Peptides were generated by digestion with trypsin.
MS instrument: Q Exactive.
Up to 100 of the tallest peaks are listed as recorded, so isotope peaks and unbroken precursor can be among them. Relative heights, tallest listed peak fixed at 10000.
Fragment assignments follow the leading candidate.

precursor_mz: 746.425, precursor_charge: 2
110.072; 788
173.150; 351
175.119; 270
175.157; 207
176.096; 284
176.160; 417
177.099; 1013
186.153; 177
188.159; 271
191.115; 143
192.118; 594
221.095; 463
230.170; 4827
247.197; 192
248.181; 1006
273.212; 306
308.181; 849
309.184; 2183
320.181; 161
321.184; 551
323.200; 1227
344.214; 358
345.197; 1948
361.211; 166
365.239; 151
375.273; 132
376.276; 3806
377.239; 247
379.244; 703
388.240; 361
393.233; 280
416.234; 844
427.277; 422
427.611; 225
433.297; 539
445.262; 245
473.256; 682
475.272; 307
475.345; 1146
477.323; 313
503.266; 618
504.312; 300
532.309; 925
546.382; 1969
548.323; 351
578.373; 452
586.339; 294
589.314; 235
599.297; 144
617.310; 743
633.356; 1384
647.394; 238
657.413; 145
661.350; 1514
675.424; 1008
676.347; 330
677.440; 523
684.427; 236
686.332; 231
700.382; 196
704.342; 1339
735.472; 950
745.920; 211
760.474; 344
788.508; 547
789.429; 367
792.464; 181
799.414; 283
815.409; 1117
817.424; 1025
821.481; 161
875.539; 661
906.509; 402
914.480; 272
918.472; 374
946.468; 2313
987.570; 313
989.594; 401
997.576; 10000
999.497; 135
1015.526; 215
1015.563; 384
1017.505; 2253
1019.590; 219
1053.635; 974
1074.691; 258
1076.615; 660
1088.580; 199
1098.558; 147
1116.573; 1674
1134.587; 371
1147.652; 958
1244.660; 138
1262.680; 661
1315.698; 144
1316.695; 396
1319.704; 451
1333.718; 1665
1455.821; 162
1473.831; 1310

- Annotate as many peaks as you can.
  230.17 is intact tag, 376.28 is y(1), 946.47 is b(7), 1017.51 is b(8), 546.38 is y(3), 345.20 is b(1), 1116.57 is b(9), 704.34 is b(5), 475.35 is y(2), 817.42 is b(6), 675.42 is y(4), 1147.65 is y(9), 416.23 is b(2), 617.31 is b(4), 875.54 is y(6), 1076.62 is y(8), 503.27 is b(3), 788.51 is y(5), 918.47 is a(7), 789.43 is a(6), 388.24 is a(2), 676.35 is a(5), 475.27 is a(3), 799.41 is b(6)-18, 589.31 is a(4), 686.33 is b(5)-18, 1088.58 is a(9), 1098.56 is b(9)-18, 657.41 is y(4)-18, 599.30 is b(4)-18, 999.50 is b(8)-18

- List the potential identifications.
  [+229.1629]-DASNSLEAVK[+229.1629]
Chance of being right: 0.99
Next best: none